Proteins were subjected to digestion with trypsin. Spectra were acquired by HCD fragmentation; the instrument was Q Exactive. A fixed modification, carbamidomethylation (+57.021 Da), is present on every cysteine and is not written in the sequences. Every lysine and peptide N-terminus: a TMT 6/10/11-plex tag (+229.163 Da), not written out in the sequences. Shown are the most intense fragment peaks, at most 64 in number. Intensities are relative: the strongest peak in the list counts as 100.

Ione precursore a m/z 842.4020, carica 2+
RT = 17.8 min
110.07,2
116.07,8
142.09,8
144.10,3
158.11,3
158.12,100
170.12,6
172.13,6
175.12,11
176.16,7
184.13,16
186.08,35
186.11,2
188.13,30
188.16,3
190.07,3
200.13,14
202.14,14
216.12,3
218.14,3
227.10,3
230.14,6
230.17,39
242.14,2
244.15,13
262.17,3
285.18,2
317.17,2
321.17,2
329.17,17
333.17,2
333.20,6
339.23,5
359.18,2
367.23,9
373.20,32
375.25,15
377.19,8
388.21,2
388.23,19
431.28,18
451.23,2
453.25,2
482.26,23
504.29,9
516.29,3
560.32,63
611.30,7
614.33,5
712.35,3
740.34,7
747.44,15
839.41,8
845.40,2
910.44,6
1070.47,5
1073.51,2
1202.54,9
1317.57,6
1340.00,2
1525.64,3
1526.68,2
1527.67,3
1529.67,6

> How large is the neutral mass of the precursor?
It comes to 1682.789 Da, via (m/z − 1.00728) × 2.

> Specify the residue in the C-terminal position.
R, that is, arginine.

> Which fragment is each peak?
{"175.12": "y1", "388.23": "y4", "614.33": "y6", "845.40": "y8", "1073.51": "y10", "1202.54": "y11", "1317.57": "y12", "367.23": "b1", "482.26": "b2", "611.30": "b3", "740.34": "b4", "839.41": "b5", "910.44": "b6", "1070.47": "b7", "339.23": "a1", "712.35": "a4", "110.07": "H immonium", "230.17": "cleaved tag"}

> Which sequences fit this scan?
  HDEEVACPEGGVR (prob. 99%)

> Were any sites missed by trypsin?
No.